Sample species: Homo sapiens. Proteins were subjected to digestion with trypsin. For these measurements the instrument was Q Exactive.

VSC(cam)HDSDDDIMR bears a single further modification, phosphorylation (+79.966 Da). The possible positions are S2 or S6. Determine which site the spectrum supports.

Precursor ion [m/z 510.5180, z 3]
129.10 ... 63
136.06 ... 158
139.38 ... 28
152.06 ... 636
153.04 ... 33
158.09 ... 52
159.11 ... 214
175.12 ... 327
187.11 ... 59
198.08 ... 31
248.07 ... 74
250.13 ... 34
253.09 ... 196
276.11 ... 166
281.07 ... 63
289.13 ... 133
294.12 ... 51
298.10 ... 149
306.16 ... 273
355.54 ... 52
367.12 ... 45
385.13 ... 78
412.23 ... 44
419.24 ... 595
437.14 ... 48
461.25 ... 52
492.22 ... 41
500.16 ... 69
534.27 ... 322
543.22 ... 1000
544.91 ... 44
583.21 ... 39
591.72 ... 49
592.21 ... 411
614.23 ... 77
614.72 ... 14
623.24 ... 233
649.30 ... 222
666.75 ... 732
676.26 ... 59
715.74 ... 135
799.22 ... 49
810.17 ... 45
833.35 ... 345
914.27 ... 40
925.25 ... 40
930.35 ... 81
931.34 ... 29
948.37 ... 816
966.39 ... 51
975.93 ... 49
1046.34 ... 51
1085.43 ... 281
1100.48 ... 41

Ion evidence (b2 at 187.11, y9^2 at 592.21 and y8 at 1046.34) fits S6, not S2. The location is S6: VSC(cam)HDS(ph)DDDIMR.

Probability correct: 0.99
Assignments: [(158.09, "y1-NH3"), (159.11, "a2"), (175.12, "y1"), (187.11, "b2"), (248.07, "int(SC(cam))"), (253.09, "int(HD)"), (289.13, "y2-NH3"), (298.10, "int(C(cam)H)"), (306.16, "y2"), (367.12, "int(SC(cam)H-H2O)"), (385.13, "int(SC(cam)H)"), (419.24, "y3"), (500.16, "int(SC(cam)HD)"), (534.27, "y4"), (543.22, "y9-H3PO4^2"), (583.21, "y9-H2O^2"), (592.21, "y9^2"), (623.24, "y10-H3PO4^2"), (649.30, "y5"), (666.75, "y11-H3PO4^2"), (715.74, "y11^2"), (833.35, "y7-H3PO4"), (931.34, "y7"), (948.37, "y8-H3PO4"), (1046.34, "y8"), (1085.43, "y9-H3PO4")]